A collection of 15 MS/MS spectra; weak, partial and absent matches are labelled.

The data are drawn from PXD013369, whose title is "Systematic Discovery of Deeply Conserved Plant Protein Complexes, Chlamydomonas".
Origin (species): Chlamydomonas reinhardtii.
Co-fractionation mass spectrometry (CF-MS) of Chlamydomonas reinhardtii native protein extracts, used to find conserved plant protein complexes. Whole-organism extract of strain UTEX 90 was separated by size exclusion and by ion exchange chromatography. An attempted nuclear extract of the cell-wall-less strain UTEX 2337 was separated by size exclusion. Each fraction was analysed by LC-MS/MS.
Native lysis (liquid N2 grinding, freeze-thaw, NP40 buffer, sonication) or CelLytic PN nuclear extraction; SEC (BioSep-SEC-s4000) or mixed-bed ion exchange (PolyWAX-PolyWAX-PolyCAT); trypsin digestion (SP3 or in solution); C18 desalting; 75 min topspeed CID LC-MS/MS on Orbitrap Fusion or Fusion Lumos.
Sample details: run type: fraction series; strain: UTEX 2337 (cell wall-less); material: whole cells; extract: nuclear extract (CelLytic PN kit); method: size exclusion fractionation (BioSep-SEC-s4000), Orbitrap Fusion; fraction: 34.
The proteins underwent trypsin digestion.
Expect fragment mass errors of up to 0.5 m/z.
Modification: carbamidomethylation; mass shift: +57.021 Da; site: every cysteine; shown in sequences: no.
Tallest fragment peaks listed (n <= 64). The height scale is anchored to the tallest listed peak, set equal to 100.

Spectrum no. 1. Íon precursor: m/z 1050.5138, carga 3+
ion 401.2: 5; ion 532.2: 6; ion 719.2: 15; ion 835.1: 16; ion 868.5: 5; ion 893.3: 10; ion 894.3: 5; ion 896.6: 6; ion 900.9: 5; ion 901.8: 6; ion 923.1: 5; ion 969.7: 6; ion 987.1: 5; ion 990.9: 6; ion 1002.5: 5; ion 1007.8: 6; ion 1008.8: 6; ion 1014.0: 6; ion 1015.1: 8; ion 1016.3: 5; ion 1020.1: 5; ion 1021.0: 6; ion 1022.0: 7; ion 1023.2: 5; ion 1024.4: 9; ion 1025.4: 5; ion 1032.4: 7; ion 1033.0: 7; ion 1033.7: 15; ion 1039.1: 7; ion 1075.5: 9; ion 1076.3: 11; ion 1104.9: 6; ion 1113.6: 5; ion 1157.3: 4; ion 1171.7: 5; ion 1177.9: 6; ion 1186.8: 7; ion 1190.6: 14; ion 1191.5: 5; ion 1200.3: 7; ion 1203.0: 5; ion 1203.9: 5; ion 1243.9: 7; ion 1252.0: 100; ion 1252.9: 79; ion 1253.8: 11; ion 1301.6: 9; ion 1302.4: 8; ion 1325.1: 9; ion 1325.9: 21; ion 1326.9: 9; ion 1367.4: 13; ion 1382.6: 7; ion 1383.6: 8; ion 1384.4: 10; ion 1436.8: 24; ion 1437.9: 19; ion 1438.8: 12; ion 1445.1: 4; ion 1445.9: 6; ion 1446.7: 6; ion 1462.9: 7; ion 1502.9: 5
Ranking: {"QFAAMVPPQHAGFFAPCDYLLQAAASGRK": "probable"}
Fragment matches: {"1177.9": "y11", "1022.0": "y19^2+", "1252.0": "y23^2+", "835.1": "y23^3+", "1301.6": "y24^2+", "1382.6": "b13", "401.2": "b4-NH3", "532.2": "b5-NH3"}

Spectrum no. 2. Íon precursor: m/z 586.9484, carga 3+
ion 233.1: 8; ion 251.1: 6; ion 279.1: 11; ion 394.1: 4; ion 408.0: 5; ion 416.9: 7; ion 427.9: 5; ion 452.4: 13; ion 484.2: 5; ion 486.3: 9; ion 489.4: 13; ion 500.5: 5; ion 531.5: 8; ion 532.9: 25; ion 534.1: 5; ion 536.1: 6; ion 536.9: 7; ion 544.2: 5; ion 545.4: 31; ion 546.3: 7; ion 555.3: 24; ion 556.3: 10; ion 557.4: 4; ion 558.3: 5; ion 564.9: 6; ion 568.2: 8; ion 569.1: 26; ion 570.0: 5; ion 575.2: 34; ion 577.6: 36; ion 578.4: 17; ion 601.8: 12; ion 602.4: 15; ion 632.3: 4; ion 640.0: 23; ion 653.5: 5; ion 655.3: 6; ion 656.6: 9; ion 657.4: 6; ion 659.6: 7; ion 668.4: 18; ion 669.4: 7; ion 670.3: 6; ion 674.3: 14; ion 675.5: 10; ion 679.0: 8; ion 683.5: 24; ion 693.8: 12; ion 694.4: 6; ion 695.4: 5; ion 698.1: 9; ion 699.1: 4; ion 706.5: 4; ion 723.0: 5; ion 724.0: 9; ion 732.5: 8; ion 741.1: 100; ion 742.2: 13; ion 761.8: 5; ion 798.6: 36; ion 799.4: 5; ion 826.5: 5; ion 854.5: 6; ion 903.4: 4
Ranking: {"YDDSTLSPELKEAYK": "likely"}
Fragment matches: {"489.4": "y8^2+", "640.0": "y11^2+", "683.5": "y12^2+", "741.1": "y13^2+", "798.6": "y14^2+", "279.1": "b2", "394.1": "b3", "674.3": "y12-H2O^2+", "251.1": "a2", "532.9": "y9^2+ or y14^3+"}

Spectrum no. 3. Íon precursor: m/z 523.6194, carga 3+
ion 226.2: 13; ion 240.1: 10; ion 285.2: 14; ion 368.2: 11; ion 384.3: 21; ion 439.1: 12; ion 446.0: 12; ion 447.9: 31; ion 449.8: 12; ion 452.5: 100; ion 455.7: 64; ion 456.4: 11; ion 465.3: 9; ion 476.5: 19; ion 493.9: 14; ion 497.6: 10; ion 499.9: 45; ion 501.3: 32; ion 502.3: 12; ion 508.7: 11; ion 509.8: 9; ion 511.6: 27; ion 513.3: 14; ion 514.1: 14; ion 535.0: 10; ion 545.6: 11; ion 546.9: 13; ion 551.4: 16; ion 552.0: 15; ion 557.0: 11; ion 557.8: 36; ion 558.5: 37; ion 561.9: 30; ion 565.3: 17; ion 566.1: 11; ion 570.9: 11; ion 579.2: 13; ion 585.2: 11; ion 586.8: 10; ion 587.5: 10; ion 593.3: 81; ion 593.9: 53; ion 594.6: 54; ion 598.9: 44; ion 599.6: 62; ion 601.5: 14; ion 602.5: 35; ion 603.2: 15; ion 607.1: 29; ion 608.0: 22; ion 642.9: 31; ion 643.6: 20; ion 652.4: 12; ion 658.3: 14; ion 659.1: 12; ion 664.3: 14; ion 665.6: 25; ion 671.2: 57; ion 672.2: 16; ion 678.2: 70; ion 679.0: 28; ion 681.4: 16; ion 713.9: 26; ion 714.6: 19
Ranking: {"AAAAVAAGSAAGAKPATGR": "probable"}
Fragment matches: {"501.3": "y5", "493.9": "y11^2+", "557.8": "y13^2+", "593.3": "y14^2+", "642.9": "y15^2+", "713.9": "y17^2+", "285.2": "b4", "384.3": "b5", "535.0": "b14^2+", "565.3": "b8-H2O", "502.3": "y5 iso1"}

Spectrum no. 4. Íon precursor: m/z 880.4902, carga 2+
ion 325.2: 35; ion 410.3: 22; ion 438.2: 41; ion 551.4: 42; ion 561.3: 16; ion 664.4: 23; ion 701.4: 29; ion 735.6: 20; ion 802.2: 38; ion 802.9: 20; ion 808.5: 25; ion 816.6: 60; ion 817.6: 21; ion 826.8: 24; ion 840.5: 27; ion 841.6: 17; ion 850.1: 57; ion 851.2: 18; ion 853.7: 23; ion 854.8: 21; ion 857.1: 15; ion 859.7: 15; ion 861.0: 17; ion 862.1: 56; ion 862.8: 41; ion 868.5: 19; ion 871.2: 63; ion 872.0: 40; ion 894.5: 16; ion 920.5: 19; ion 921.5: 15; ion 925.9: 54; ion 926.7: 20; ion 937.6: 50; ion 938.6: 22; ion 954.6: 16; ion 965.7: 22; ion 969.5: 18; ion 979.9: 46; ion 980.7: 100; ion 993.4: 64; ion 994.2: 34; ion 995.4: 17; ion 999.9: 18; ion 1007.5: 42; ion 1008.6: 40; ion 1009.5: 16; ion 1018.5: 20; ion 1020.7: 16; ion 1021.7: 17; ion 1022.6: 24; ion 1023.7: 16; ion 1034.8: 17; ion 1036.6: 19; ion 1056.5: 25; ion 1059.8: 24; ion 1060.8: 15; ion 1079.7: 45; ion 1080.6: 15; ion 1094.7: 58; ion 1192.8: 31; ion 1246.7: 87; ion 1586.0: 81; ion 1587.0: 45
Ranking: {"(pyro)-QVNLLLAAPRPINSDR": "probable"}
Fragment matches: {"701.4": "y6", "954.6": "y8", "325.2": "b3", "438.2": "b4", "551.4": "b5", "664.4": "b6", "735.6": "b7", "1059.8": "b10", "1586.0": "b15", "840.5": "y7-NH3", "410.3": "a4", "871.2": "prec-H2O^2+", "841.6": "y7-NH3 iso1", "1060.8": "b10 iso1", "1587.0": "b15 iso1"}

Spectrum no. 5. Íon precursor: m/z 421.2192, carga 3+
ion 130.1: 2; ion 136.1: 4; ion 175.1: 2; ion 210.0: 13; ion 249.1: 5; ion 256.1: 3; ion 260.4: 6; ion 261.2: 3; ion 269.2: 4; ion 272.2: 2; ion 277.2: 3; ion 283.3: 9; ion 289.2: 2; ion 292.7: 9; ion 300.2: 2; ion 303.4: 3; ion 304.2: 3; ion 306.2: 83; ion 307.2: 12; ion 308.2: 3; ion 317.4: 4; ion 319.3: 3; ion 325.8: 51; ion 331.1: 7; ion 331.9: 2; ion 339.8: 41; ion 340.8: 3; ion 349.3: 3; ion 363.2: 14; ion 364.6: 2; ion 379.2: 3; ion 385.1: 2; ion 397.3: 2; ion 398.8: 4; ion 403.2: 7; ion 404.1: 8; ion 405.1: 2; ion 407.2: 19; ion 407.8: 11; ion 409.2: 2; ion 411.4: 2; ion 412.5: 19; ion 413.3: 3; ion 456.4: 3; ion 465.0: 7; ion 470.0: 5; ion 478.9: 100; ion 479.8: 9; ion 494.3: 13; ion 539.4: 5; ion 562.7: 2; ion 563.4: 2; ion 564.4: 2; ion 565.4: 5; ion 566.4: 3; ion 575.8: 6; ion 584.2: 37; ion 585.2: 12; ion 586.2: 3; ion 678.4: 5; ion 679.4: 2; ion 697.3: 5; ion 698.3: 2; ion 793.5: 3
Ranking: {"HKLWLYDMR": "probable"}
Fragment matches: {"175.1": "y1", "306.2": "y2", "584.2": "y4", "292.7": "y4^2+", "697.3": "y5", "349.3": "y5^2+", "379.2": "b3", "565.4": "b4", "283.3": "b4^2+", "678.4": "b5", "339.8": "b5^2+", "478.9": "b7^2+", "363.2": "b8^3+", "403.2": "y3-H2O", "404.1": "y3-NH3", "249.1": "b2-NH3", "412.5": "b6-H2O^2+", "136.1": "imm(Y)", "405.1": "y3-NH3 iso1", "566.4": "b4 iso1", "585.2": "y4 iso1", "679.4": "b5 iso1", "698.3": "y5 iso1"}

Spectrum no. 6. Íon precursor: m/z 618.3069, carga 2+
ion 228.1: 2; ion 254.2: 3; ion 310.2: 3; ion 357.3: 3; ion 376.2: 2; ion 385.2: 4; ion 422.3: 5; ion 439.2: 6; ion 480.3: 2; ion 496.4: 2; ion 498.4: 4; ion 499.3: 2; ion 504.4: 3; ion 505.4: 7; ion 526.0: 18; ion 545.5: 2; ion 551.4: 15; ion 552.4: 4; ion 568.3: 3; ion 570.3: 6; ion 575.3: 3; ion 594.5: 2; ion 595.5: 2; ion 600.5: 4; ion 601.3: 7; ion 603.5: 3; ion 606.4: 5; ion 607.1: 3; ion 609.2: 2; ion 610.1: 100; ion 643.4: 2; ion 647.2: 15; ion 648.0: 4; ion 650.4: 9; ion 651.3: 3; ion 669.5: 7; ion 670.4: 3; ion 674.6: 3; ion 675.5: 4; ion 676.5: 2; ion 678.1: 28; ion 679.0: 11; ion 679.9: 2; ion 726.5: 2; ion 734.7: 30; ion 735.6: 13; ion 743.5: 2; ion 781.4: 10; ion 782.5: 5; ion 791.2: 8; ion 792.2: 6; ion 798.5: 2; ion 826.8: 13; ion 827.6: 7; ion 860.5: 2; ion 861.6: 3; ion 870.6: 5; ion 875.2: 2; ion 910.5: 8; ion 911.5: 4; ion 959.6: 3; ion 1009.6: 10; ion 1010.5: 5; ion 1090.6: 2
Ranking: no peptide assigned

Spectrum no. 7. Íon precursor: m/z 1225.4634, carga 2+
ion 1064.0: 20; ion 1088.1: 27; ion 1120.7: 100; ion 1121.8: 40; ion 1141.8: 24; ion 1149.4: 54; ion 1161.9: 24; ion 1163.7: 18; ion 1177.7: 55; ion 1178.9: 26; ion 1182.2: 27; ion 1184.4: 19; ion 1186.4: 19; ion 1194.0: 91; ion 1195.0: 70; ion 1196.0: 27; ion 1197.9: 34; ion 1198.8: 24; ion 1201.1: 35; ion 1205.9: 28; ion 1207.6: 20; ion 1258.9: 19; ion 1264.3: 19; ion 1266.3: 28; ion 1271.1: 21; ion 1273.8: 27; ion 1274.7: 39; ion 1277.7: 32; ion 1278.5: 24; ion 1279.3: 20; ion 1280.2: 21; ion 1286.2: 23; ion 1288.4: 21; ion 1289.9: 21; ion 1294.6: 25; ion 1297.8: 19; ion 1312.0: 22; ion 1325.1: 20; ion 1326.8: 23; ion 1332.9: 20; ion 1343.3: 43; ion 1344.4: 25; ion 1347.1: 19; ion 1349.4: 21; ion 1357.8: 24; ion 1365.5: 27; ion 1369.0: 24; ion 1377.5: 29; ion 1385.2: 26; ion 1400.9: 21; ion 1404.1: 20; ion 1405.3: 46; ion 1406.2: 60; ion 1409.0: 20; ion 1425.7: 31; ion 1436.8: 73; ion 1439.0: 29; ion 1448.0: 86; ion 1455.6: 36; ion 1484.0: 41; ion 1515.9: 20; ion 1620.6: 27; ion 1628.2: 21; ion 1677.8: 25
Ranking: no confident match

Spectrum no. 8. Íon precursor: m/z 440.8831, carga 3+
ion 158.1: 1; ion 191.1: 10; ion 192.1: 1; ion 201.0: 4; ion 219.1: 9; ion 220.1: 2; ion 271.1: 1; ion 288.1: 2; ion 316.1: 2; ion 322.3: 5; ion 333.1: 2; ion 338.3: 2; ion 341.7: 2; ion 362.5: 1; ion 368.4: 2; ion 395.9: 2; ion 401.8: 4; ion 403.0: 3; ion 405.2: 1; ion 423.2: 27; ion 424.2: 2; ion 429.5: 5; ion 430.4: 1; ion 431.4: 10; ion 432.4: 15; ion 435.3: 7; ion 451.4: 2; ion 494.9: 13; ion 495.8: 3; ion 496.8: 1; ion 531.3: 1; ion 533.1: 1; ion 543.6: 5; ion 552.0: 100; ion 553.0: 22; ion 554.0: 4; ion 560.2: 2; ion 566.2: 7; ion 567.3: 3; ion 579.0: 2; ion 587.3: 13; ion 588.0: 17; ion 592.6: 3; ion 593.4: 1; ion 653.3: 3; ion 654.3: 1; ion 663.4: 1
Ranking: {"FANWRDQVER": "probable"}
Fragment matches: {"401.8": "y6^2+", "494.9": "y7^2+", "552.0": "y8^2+", "587.3": "y9^2+", "219.1": "b2", "201.0": "b2-H2O", "316.1": "b3-NH3", "191.1": "a2"}

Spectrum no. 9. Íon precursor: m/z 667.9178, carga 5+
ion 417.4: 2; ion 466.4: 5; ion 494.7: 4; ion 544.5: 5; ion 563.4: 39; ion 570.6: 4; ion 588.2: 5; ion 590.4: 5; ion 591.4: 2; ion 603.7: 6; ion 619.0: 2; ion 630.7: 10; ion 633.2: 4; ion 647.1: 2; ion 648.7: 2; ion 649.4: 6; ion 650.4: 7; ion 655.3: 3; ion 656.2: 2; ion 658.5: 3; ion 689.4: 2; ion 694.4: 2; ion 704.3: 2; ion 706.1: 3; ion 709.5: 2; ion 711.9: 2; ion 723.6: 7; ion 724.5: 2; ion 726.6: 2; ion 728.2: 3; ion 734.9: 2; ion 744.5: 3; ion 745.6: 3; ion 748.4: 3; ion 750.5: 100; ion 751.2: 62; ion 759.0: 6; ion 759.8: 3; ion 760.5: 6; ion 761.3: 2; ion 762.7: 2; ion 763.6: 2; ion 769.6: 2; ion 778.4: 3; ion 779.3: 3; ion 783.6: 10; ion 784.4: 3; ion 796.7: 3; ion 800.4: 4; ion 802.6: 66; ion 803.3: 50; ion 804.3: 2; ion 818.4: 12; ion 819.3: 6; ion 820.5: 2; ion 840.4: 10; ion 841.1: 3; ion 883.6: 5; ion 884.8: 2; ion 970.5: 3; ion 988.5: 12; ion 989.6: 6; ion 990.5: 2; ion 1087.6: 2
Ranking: {"IDSIMEELGVPVQVFACTMDDHYRKPER": "probable"}
Fragment matches: {"750.5": "y18^3+", "783.6": "y19^3+", "802.6": "y20^3+", "689.4": "b6", "818.4": "b7", "988.5": "b9", "1087.6": "b10", "819.3": "b7 iso1", "989.6": "b9 iso1"}

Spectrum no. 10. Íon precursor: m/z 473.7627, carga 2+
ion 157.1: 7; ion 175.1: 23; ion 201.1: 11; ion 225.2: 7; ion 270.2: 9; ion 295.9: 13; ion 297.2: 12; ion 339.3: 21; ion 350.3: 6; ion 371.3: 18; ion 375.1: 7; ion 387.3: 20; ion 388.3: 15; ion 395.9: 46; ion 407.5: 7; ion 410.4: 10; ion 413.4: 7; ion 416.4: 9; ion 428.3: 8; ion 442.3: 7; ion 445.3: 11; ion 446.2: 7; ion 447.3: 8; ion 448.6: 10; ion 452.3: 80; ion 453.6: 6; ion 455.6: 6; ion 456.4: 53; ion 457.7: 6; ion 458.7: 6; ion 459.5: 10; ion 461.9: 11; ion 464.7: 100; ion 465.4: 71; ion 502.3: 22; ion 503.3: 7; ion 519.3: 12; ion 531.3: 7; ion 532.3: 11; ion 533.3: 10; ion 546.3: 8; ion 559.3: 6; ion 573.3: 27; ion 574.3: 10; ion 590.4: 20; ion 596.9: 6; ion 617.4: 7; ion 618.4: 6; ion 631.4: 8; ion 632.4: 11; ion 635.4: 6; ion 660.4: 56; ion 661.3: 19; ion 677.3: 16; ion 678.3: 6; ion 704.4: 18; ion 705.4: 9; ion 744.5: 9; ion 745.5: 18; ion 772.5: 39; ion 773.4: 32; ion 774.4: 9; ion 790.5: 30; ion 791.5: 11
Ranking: {"GVLSAMGRR": "confident"}
Fragment matches: {"175.1": "y1", "388.3": "y3", "519.3": "y4", "590.4": "y5", "295.9": "y5^2+", "677.3": "y6", "790.5": "y7", "395.9": "y7^2+", "445.3": "y8^2+", "157.1": "b2", "270.2": "b3", "428.3": "b5", "559.3": "b6", "772.5": "b8", "371.3": "y3-NH3", "502.3": "y4-NH3", "573.3": "y5-NH3", "660.4": "y6-NH3", "531.3": "a6", "744.5": "a8", "339.3": "y6^2+ or b4-H2O", "464.7": "prec-H2O^2+", "503.3": "y4-NH3 iso1", "574.3": "y5-NH3 iso1", "661.3": "y6-NH3 iso1", "678.3": "y6 iso1", "791.5": "y7 iso1"}

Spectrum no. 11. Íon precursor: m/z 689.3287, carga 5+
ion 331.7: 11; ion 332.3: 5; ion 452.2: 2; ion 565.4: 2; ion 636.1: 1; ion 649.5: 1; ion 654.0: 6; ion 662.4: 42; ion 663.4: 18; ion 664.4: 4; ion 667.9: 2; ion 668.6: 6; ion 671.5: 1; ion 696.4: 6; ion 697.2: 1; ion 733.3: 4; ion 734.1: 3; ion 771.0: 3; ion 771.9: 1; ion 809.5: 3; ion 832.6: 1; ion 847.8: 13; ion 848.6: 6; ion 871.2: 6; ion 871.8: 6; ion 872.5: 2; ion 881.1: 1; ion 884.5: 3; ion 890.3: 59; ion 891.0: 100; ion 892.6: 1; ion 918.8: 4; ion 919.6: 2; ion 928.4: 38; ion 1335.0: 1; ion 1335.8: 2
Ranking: unidentified

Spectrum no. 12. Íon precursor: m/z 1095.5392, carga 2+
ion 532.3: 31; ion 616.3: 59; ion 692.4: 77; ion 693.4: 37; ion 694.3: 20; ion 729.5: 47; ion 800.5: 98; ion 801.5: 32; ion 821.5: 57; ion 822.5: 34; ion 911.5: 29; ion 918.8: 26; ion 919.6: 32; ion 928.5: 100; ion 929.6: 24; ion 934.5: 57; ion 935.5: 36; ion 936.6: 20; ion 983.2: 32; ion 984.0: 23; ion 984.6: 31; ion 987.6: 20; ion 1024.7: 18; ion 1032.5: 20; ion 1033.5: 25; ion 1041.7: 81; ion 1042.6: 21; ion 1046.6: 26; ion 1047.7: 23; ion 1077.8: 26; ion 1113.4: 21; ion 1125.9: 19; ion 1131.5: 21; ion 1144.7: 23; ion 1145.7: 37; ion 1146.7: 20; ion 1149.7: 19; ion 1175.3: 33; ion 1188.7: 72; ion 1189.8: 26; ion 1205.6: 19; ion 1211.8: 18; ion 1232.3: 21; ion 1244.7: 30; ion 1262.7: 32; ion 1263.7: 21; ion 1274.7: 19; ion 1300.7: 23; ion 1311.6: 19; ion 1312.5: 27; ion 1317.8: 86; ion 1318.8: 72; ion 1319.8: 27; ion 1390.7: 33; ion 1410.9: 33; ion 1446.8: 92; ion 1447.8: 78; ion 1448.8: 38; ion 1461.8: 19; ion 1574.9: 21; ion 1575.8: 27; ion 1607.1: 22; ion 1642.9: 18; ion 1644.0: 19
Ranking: {"VVSIDTEEEFLQALDEAGPK": "probable"}
Fragment matches: {"616.3": "y6", "729.5": "y7", "800.5": "y8", "928.5": "y9", "1041.7": "y10", "1188.7": "y11", "1317.8": "y12", "1446.8": "y13", "1575.8": "y14", "1149.7": "b10", "1262.7": "b11", "1390.7": "b12", "1461.8": "b13", "1574.9": "b14", "911.5": "y9-NH3", "1024.7": "y10-NH3", "1300.7": "y12-NH3", "987.6": "y18-H2O^2+", "984.6": "b9-H2O", "1131.5": "b10-H2O", "1244.7": "b11-H2O", "801.5": "y8 iso1", "929.6": "y9 iso1", "1042.6": "y10 iso1", "1189.8": "y11 iso1", "1263.7": "b11 iso1", "1318.8": "y12 iso1", "1447.8": "y13 iso1"}

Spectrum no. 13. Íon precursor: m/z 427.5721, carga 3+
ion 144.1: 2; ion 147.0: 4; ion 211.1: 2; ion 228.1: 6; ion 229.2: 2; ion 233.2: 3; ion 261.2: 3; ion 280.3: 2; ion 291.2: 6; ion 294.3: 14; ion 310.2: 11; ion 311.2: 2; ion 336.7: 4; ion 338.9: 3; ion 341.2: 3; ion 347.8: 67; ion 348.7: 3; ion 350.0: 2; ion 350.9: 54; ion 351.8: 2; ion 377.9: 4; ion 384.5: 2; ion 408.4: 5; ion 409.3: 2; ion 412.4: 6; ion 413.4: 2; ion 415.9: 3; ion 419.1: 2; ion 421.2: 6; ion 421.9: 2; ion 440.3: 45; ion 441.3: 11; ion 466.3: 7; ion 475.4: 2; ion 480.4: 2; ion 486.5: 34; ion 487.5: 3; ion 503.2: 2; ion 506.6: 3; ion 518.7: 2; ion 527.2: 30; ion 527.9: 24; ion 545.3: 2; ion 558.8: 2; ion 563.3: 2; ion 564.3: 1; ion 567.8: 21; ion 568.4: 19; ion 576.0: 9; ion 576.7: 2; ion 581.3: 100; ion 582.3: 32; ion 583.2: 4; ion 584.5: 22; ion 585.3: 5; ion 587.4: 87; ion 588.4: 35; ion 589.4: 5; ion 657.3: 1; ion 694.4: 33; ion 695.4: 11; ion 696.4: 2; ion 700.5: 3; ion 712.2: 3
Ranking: {"RLAVFIDRYQ": "confident"}
Fragment matches: {"147.0": "y1", "310.2": "y2", "466.3": "y3", "581.3": "y4", "291.2": "y4^2+", "694.4": "y5", "347.8": "y5^2+", "421.2": "y6^2+", "341.2": "b3", "440.3": "b4", "587.4": "b5", "294.3": "b5^2+", "700.5": "b6", "350.9": "b6^2+", "408.4": "b7^2+", "486.5": "b8^2+", "567.8": "b9^2+", "441.3": "b4 iso1", "582.3": "y4 iso1", "588.4": "b5 iso1", "695.4": "y5 iso1"}

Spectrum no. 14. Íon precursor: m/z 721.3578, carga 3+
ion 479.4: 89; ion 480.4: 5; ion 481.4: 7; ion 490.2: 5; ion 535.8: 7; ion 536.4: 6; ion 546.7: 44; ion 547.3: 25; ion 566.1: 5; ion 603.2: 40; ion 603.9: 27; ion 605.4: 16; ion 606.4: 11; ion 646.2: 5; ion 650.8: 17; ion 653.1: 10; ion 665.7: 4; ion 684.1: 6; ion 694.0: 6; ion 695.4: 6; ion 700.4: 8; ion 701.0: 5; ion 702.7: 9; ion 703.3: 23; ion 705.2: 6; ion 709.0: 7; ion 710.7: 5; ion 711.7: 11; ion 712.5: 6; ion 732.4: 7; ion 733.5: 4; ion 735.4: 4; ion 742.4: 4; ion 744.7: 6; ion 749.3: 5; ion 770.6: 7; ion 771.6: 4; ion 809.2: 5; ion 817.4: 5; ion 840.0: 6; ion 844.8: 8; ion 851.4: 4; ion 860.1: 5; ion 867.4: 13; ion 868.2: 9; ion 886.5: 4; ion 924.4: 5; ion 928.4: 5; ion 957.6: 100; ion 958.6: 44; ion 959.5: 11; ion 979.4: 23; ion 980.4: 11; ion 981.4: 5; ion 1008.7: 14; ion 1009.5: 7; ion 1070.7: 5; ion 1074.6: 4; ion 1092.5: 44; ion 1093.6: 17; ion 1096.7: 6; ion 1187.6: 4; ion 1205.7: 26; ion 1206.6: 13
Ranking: {"NPESTAYSELLPQWTAAGVK": "probable"}
Fragment matches: {"732.4": "y7", "957.6": "y9", "479.4": "y9^2+", "1070.7": "y10", "535.8": "y10^2+", "979.4": "b9", "1092.5": "b10", "1205.7": "b11", "603.2": "b11^2+", "1008.7": "b19^2+", "546.7": "b10^2+ or y6", "958.6": "y9 iso1", "980.4": "b9 iso1", "1093.6": "b10 iso1", "1206.6": "b11 iso1"}

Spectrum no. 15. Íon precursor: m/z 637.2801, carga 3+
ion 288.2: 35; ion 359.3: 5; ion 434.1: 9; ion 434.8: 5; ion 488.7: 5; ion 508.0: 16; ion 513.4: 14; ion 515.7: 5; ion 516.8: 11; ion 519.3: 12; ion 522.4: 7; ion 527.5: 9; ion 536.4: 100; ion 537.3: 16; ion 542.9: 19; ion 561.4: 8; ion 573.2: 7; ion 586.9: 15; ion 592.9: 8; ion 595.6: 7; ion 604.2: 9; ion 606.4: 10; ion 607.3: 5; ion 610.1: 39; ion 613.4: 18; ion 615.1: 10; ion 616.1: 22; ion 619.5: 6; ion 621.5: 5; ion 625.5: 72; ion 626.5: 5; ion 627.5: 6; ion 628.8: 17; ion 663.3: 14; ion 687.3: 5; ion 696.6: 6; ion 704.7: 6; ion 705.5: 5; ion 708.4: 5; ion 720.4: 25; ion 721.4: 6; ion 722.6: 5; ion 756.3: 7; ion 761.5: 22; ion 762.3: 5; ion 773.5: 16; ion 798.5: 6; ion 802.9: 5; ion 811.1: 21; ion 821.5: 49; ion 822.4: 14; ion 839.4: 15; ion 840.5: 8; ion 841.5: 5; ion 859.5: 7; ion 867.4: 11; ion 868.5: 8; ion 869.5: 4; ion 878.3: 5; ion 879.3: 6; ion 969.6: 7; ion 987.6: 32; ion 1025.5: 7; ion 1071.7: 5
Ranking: {"ECVSHLIGM(ox)M(ox)GGSCALR": "confident"}
Fragment matches: {"288.2": "y2", "359.3": "y3", "519.3": "y4", "606.4": "y5", "663.3": "y6", "720.4": "y7", "867.4": "y8", "434.1": "y8^2+", "536.4": "y10^2+", "592.9": "y11^2+", "761.5": "y14^2+", "811.1": "y15^2+", "839.4": "b7", "522.4": "b9^2+", "708.4": "b6-H2O", "821.5": "b7-H2O", "513.4": "b9-H2O^2+", "586.9": "b10-H2O^2+", "687.3": "b13-H2O^2+", "508.0": "y9^2+ or y14^3+", "607.3": "y5 iso1", "721.4": "y7 iso1", "822.4": "b7-H2O iso1", "840.5": "b7 iso1"}